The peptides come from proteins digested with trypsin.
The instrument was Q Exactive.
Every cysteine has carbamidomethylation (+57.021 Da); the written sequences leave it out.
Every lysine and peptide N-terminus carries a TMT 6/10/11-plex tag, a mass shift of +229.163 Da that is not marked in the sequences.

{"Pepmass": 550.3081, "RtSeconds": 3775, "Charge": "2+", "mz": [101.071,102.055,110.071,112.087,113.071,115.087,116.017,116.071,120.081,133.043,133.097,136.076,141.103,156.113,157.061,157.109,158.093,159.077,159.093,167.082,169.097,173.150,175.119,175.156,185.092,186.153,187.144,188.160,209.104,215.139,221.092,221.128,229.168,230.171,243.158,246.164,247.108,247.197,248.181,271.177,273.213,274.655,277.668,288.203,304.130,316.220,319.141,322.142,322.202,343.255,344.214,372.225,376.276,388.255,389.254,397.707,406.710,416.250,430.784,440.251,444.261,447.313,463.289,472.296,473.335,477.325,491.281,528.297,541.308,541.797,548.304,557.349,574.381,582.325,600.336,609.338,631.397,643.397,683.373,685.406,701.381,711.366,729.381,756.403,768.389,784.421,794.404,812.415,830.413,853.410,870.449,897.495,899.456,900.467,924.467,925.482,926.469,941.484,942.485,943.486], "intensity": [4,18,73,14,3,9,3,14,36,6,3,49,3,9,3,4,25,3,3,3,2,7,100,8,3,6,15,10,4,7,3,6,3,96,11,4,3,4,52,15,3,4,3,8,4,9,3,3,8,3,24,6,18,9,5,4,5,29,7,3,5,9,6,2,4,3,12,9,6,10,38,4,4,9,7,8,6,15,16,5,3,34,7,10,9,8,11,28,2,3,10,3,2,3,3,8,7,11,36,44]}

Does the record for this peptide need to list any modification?
No, none.

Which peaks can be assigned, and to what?
175.119 [y1 +R], 288.203 [y2 +L], 389.254 [y3 +T], 609.338 [y5 +GY], 756.403 [y6 +F], 344.214 [b1 +N], 491.281 [b2 +F], 548.304 [b3 +G], 711.366 [b4 +Y], 812.415 [b5 +T], 157.109 [y1-H2O], 158.093 [y1-NH3], 271.177 [y2-NH3], 372.225 [y3-NH3], 794.404 [b5-H2O], 316.220 [a1], 463.289 [a2], 683.373 [a4], 784.421 [a5], 541.308 [precursor-H2O^2+], 541.797 [precursor-NH3^2+], 304.130 [internal GYT-H2O], 322.142 [internal GYT], 112.087 [R-NH3 immonium], 120.081 [F immonium], 136.076 [Y immonium], 230.171 [intact tag]

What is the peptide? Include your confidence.
NFGYTLR
ID confidence: 99%
Lower-ranked matches: none found